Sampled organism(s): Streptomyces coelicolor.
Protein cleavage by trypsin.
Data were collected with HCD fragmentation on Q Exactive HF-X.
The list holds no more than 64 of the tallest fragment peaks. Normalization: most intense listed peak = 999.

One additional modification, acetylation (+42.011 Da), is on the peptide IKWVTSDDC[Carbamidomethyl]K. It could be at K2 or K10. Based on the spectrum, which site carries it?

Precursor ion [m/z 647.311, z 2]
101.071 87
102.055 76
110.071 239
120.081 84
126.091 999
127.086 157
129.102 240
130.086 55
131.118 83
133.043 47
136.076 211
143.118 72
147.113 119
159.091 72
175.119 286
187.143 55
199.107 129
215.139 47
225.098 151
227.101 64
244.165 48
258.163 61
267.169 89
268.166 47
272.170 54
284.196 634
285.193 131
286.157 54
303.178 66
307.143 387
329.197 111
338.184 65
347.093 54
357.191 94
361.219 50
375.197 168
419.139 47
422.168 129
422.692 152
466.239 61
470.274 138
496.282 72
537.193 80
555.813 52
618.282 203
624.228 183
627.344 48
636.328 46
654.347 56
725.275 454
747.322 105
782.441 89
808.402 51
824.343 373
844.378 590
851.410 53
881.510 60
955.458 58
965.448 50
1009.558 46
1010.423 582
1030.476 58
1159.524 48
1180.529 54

Site: K2. Peptide: IK[Acetyl]WVTSDDC[Carbamidomethyl]K. Supporting ion data: b2 at 284.196, y6 at 725.275 and y8 at 1010.423. Fit: K2, not K10.

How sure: 0.99
Ion assignments: Imm-K(ac)-17 126.091, y1-18 129.102, y1-17 130.086, Imm-C(cam) 133.043, Imm-K(ac) 143.118, y1 147.113, Imm-W 159.091, b2-17 267.169, b2 284.196, y2 307.143, internal TSDD 419.139, y3 422.168, b3 470.274, y4 537.193, y5 624.228, y6 725.275, y7 824.343, y8 1010.423, y9 1180.529